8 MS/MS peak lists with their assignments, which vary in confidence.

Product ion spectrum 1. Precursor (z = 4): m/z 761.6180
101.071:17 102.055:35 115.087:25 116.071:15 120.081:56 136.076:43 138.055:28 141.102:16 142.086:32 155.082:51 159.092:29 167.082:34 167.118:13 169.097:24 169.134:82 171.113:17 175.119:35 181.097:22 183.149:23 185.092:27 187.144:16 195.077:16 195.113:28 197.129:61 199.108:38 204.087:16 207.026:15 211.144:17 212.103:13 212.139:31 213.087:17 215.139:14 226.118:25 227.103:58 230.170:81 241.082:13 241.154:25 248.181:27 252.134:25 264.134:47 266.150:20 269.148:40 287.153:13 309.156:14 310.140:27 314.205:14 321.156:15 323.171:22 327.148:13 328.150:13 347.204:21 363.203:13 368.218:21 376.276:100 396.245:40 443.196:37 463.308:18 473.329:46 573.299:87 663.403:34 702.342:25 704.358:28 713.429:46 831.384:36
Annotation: -
Best hit: no confident match

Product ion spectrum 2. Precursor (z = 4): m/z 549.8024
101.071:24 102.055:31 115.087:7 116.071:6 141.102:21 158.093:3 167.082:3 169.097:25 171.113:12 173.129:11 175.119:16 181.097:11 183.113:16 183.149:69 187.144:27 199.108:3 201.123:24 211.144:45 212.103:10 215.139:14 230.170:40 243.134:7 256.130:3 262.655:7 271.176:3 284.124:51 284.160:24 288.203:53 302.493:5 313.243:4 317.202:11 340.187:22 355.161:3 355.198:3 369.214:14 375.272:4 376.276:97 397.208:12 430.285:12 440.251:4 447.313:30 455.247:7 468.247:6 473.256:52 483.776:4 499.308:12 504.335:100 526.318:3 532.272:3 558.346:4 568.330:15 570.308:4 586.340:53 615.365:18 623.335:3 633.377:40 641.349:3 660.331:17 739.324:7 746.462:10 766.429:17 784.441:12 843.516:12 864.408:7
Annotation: 376.276 y1 +K[+229.1629], 447.313 y2 +A, 504.335 y3 +G, 633.377 y4 +E, 746.462 y5 +L, 843.516 y6 +P, 317.202 b1 +[+229.1629]-S, 430.285 b2 +L, 615.365 y4-H2O, 499.308 b3-H2O, 586.340 b4-H3PO4, 784.441 b6-H3PO4, 864.408 b6-H2O, 256.130 SAP internal, 340.187 PLE internal, 369.214 LSAP internal, 397.208 PLEG internal, 468.247 PLEGA internal, 102.055 immonium E, 230.170 whole tag
Best hit: [+229.1629]-SLSS[+79.9663]PTVTLSAPLEGAK[+229.1629] 50%; alternatively [+229.1629]-SLS[+79.9663]SPTVTLSAPLEGAK[+229.1629] 45%
Positional isomers that this scan does not fully resolve.

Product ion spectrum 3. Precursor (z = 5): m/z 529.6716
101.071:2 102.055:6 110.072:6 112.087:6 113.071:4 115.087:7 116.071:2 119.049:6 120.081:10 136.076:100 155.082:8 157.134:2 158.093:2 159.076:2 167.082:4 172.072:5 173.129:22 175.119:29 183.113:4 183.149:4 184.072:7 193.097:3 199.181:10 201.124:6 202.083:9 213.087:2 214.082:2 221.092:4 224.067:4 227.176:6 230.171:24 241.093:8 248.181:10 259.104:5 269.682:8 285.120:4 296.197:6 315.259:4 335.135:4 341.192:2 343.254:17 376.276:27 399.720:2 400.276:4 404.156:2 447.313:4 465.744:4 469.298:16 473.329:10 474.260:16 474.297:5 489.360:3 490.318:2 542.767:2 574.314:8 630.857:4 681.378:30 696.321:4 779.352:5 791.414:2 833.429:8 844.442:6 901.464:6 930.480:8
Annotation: -
Best hit: no peptide assigned

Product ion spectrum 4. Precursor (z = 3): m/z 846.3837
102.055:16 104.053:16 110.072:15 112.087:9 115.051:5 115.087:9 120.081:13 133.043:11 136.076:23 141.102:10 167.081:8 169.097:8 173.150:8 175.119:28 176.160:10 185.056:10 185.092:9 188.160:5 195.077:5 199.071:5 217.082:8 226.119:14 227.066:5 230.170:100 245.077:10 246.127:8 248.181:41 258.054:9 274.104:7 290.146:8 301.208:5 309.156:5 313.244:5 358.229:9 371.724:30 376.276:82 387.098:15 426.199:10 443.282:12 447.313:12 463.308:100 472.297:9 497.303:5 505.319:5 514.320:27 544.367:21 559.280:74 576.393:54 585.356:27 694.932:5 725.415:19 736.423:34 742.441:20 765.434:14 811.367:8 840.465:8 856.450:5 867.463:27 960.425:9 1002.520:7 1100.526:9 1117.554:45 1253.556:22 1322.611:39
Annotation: 376.276 y1 +K[+229.1629], 463.308 y2 +S, 576.393 y3 +L, 736.423 y4 +C[+57.0215], 867.463 y5 +M, 358.229 b1 +[+229.1629]-Q, 742.441 b4 +RLD, 371.724 b4++, 1002.520 b6 +ME, 1117.554 b7 +D, 559.280 b7++, 1322.611 y9-H3PO4, 497.303 b2-NH3, 725.415 b4-NH3, 856.450 b5-NH3, 1100.526 b7-NH3, 217.082 ED-CO internal, 227.066 ED-H2O internal, 245.077 ED internal, 102.055 immonium E, 104.053 immonium M, 112.087 immonium R-NH3, 133.043 immonium C(cam), 230.170 whole tag
Best hit: [+229.1629]-QRLDMEDPS[+79.9663]C[+57.0215]EMC[+57.0215]LSK[+229.1629] 99%

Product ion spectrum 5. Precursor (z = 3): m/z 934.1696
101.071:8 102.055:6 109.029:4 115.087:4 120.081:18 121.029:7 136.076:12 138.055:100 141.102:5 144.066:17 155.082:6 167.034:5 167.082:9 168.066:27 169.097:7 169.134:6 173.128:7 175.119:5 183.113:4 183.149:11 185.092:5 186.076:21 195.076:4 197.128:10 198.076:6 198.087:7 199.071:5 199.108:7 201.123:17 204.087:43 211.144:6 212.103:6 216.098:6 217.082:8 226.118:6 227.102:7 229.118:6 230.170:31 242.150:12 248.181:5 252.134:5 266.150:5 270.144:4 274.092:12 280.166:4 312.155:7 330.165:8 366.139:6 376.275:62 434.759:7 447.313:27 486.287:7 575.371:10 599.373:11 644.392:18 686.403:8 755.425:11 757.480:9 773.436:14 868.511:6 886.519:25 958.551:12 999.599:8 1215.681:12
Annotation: -
Best hit: no reliable match

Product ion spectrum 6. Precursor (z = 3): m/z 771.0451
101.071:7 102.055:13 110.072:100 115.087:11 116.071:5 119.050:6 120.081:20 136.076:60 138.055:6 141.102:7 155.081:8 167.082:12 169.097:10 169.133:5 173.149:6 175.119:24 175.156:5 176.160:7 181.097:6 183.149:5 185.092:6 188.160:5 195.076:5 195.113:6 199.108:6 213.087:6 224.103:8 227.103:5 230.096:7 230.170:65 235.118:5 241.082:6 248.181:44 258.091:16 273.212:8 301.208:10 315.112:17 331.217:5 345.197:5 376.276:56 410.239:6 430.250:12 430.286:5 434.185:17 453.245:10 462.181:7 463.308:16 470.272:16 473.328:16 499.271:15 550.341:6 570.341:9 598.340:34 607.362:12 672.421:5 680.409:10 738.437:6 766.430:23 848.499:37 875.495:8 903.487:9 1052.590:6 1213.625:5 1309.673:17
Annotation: 175.119 y1 +R, 470.272 y4 +PPT, 680.409 y6 +PL, 848.499 y8 +PA, 1052.590 y10 +GF, 1309.673 y12 +PC[+57.0215], 301.208 b1 +[+229.1629]-A, 430.250 b2 +E, 453.245 y4-NH3, 499.271 b3-H3PO4, 598.340 b4-H3PO4, 766.430 b6-H3PO4, 903.487 b7-H3PO4, 273.212 a1, 315.112 PC[+57.0215]G internal, 462.181 PC[+57.0215]GF internal, 102.055 immonium E, 110.072 immonium H, 120.081 immonium F, 230.170 whole tag
Best hit: [+229.1629]-AES[+79.9663]VPAHPC[+57.0215]GFPAPLPPTR at M+1 99%

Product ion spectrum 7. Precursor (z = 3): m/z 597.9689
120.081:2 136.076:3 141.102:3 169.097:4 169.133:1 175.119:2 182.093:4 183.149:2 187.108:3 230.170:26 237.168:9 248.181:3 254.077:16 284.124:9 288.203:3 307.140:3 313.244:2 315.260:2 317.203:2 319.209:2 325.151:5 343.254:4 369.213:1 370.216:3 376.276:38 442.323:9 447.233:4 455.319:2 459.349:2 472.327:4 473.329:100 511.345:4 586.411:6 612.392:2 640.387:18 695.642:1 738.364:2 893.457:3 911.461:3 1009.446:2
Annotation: -
Best hit: unknown

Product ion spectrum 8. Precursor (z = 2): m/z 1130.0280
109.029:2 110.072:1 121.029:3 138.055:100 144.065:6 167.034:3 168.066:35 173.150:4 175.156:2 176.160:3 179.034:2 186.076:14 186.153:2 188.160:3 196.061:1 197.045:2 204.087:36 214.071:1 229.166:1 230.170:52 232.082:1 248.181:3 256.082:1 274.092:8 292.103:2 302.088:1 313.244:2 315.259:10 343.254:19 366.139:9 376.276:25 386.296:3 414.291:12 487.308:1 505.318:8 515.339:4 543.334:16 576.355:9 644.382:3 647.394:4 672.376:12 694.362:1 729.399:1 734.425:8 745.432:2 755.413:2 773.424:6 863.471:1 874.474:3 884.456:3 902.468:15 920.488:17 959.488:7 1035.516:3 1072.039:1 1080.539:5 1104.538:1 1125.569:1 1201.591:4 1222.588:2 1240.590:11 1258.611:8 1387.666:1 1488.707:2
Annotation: 376.276 y1 +K[+229.1629], 505.318 y2 +E, 576.355 y3 +A, 647.394 y4 +A, 734.425 y5 +S, 863.471 y6 +E, 920.488 y7 +G, 1035.516 y8 +D, 343.254 b1 +[+229.1629]-L, 414.291 b2 +A, 543.334 b3 +E, 672.376 b4 +E, 773.424 b5 +T, 902.468 b6 +E, 959.488 b7 +G, 487.308 y2-H2O, 1104.538 y9-H3PO4, 1201.591 y10-H3PO4, 1258.611 y11-H3PO4, 1387.666 y12-H3PO4, 1488.707 y13-H3PO4, 755.413 b5-H2O, 884.456 b6-H2O, 1125.569 b9-H3PO4, 1240.590 b10-H3PO4, 315.259 a1, 386.296 a2, 515.339 a3, 644.382 a4, 745.432 a5, 874.474 a6, 1080.539 prec-H3PO4++, 230.170 whole tag
Best hit: [+229.1629]-LAEETEGPS[+79.9663]DGESAAEK[+229.1629] at M+1 99%

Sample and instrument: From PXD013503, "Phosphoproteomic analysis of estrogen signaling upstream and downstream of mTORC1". The sample was obtained from Homo sapiens. The study examines how estrogen signaling in breast cancer cells acts upstream and downstream of mTORC1 by comparing phosphoproteomes of cells treated with estrogen alone or with estrogen plus the mTOR inhibitor rapamycin. The samples were TMT-labelled and pooled, and each run holds all conditions mixed. Recorded on Q Exactive.